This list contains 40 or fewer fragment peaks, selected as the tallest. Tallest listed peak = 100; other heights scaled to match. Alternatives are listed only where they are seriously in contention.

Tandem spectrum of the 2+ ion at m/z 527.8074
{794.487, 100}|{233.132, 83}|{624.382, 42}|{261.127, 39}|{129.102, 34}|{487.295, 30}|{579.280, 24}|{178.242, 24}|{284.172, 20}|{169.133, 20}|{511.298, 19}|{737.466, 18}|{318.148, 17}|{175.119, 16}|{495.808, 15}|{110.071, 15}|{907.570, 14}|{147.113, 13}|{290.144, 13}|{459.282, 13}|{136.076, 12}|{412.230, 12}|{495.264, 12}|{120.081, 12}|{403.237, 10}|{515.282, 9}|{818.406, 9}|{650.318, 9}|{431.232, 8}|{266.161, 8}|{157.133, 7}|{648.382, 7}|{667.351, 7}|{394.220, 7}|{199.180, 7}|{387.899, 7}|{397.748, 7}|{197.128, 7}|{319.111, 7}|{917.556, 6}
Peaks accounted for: y1 +K = 147.113 | y2 +H = 284.172 | y3 +Q = 412.230 | y4 +V = 511.298 | y5 +L = 624.382 | y6 +I = 737.466 | y7 +G = 794.487 | y7++ = 397.748 | y8 +L = 907.570 | b2 +M[Oxidation]L = 261.127 | b3 +G = 318.148 | b4 +I = 431.232 | y1-H2O = 129.102 | y2-H2O = 266.161 | y3-H2O = 394.220 | b2-CH4SO = 197.128 | a2 = 233.132 | a4 = 403.237 | prec-CH4SO++ = 495.808 | H immonium = 110.071
Leading candidate: M[Oxidation]LGILVQHK 99%
Modified residues: oxidation on M1
Monoisotopic mass: 1053.6005 Da
Cleavages seen: 8 of 8
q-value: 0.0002
Taxon: Homo sapiens
Observed mass: 1053.600 Da

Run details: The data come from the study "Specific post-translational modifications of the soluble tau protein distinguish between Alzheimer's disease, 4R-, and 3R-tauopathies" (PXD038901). The specimen is from Homo sapiens. Conditions of this sample: material: post mortem brain cortex. The proteins underwent trypsin digestion. Acquisition: HCD on Orbitrap Fusion Lumos.